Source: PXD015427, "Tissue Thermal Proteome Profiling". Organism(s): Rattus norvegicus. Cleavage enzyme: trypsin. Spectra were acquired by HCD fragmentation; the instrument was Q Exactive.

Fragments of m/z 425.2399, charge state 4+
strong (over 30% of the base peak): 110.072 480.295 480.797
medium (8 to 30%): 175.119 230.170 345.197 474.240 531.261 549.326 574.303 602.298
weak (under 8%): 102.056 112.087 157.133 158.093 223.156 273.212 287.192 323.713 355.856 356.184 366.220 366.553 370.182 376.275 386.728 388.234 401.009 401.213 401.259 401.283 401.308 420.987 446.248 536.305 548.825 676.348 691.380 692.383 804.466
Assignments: 175.12 -> y1 +R | 323.71 -> y3(2+) +NK(tmt) | 388.23 -> y4(2+) +E | 480.30 -> y6(2+) +LA | 548.83 -> y7(2+) +H | 366.22 -> y7(3+) | 345.20 -> b1 +(tmt)-D | 474.24 -> b2 +E | 531.26 -> b3 +G | 602.30 -> b4 +A | 370.18 -> b5(2+) +H | 158.09 -> y1-NH3 | 446.25 -> a2 | 574.30 -> a4 | 420.99 -> prec-NH3(4+) | 102.06 -> E immonium | 110.07 -> H immonium | 112.09 -> R-NH3 immonium | 230.17 -> tag ion | 480.80 -> y6(2+) isotope
Top hit: (tmt)-DEGAHLAENK(tmt)R
Confidence: very strong
Chemical formula: C66[13C]8H122N20[15N]2O23
Calculated monoisotopic mass: 1696.9262 Da
Precursor mass error: +2.5 ppm
Explained intensity: 80%
Cleavages seen: 8 of 10
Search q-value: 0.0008